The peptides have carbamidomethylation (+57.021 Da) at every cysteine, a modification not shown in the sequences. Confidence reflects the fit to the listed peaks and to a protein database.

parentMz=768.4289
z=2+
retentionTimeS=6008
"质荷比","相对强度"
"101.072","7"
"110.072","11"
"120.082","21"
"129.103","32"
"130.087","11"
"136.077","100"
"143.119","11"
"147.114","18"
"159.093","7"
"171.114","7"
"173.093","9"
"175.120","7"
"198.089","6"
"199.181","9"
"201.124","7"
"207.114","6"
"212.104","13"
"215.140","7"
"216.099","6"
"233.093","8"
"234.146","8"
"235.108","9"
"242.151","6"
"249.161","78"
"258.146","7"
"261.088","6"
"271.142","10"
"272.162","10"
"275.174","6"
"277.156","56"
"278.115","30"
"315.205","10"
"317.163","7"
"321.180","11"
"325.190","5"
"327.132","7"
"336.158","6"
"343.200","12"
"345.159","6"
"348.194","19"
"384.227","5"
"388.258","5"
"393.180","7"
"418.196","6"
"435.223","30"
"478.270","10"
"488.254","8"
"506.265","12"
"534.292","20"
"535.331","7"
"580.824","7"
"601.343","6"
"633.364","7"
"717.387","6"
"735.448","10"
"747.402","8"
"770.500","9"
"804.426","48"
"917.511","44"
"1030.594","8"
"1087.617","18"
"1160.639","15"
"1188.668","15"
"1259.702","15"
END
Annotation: 129.103 = y1-H2O, 130.087 = y1-NH3, 136.077 = Imm-Y, 143.119 = int GI-CO, 147.114 = y1, 171.114 = int GI, 173.093 = int AT, 207.114 = int YA-CO, 234.146 = y2, 235.108 = int YA, 249.161 = a2, 271.142 = int GNV, 272.162 = int TGI, 277.156 = b2, 321.180 = y3, 336.158 = int YAT, 343.200 = int ATGI, 348.194 = b3, 384.227 = int IGNV, 393.180 = int YATG, 418.196 = y4-NH3, 435.223 = y4, 478.270 = a5, 488.254 = b5-H2O, 506.265 = b5, 534.292 = y5, 601.343 = b6-H2O, 633.364 = y6, 747.402 = y7, 804.426 = y8, 917.511 = y9, 1030.594 = y10, 1087.617 = y11, 1188.668 = y12, 1259.702 = y13
Top candidate: IYATGIIGNVVNSSK (99%)
PTMs: none
Calculated mass: 1534.8355 Da
Precursor mass error: +5.0 ppm
Intensity explained: 72%
Cleavages seen: 13 of 14
Source protein: Sam51p (SAM51, A0A1D8PN01)
Protein's organism: Candida albicans
Precursor neutral mass: 1534.843 Da

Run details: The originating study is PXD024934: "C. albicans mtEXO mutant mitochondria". The analysed material came from Candida albicans. The sample: material: isolated mitochondria; extract: FASP trypsin digest. Cleaved with trypsin. The instrument in this experiment was LTQ Orbitrap Elite; ions were fragmented by HCD.